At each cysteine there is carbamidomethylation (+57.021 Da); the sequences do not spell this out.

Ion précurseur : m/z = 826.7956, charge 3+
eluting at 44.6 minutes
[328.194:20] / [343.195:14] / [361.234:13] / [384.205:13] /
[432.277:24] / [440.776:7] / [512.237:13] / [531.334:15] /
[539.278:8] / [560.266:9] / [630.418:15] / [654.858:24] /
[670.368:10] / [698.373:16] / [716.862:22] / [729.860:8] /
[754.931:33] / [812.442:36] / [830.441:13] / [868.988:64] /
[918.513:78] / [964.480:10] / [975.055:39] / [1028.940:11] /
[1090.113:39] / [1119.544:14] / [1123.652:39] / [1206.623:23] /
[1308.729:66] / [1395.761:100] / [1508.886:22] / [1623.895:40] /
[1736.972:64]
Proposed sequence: NSVTQIVLDLSGQNEHLVVATLK, probability 99%
Mods: none | Elemental formula: C108H184N30O36 | Calculated monoisotopic mass: 2477.3490 Da | Matched intensity: 73% | Cleavages seen: 11 of 22 | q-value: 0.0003
What each peak is: internal TQI = 343.195 | y4 = 432.277 | y8++ = 440.776 | b5-H2O = 512.237 | y6 = 630.418 | y12++ = 654.858 | y13++ = 698.373 | y14++ = 754.931 | y15++ = 812.442 | y16++ = 868.988 | y17++ = 918.513 | y18++ = 975.055 | y10 = 1123.652 | y12 = 1308.729 | y13 = 1395.761 | y15 = 1623.895 | y16 = 1736.972

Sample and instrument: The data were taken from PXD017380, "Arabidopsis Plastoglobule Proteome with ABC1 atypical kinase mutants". The sample analysed here came from Arabidopsis thaliana. Experimental condition: strain: Col-0; time: 2.5 weeks growth; medium: soil, 16 hour photoperiod. The proteins were cleaved with trypsin. The mass spectrometer used for acquisition was Q Exactive.